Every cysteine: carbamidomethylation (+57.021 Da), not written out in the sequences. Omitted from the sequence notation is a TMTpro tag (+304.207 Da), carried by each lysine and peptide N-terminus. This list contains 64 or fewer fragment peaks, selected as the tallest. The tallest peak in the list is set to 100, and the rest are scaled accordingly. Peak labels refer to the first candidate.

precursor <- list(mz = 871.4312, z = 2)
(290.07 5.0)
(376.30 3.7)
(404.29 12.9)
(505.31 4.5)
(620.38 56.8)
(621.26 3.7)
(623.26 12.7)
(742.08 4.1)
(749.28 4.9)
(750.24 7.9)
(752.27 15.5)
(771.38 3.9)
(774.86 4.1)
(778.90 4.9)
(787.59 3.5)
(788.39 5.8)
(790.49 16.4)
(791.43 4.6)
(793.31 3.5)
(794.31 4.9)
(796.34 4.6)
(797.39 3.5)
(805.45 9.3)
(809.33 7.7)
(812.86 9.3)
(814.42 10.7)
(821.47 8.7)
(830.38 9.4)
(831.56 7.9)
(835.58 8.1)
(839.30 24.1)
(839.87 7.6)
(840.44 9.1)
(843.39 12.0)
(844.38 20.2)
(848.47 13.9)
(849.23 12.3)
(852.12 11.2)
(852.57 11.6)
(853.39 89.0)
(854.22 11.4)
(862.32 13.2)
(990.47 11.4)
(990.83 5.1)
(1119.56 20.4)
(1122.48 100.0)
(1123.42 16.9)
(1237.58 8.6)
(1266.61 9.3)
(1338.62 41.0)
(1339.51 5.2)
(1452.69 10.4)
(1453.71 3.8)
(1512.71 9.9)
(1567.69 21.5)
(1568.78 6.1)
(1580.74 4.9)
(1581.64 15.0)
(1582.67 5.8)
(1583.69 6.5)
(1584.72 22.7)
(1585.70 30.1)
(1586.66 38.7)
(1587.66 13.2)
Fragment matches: 290.07 = y2 +DR, 623.26 = y5 +FGE, 752.27 = y6 +E, 1122.48 = y10, 1237.58 = y11 +D, 1338.62 = y12 +T, 404.29 = b1 +V, 505.31 = b2 +T, 620.38 = b3 +D, 790.49 = b5 +GL, 990.47 = b7 +AE, 1119.56 = b8 +E, 1266.61 = b9 +F, 1452.69 = b11 +GE, 1567.69 = b12 +D, 843.39 = b6-H2O, 376.30 = a1, 862.32 = parent-H2O++, 621.26 = b3 isotope, 791.43 = b5 isotope, 1123.42 = y10 isotope, 1339.51 = y12 isotope, 1453.71 = b11 isotope, 1568.78 = b12 isotope
Peptide call: VTDGLAEEFGEDR
Probability correct: 99%
Precursor mass error: -0.7 ppm; Share of listed intensity explained: 46%; Bonds covered: 9 of 12; Source protein: 3-methyl-2-oxobutanoate dehydrogenase (2-methylpropanoyl-transferring) (KY5_4121, A0A291QBQ8); Position in protein: 53-65; Residues the ladder does not order: G4-L5, A6-E7, G10-E11

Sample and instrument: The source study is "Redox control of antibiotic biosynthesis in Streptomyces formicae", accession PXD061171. Sample species: Streptomyces formicae. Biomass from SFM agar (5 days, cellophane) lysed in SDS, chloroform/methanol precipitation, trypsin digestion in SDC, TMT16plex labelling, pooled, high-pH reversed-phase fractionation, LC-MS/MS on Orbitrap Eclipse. Recorded for this sample: material: whole-cell biomass; medium: SFM agar; time: 5 days growth. Proteins were subjected to digestion with trypsin. The measurements used Orbitrap Eclipse as the mass spectrometer and CID for fragmentation. Fragments were measured at unit resolution, so match them within 0.5 m/z.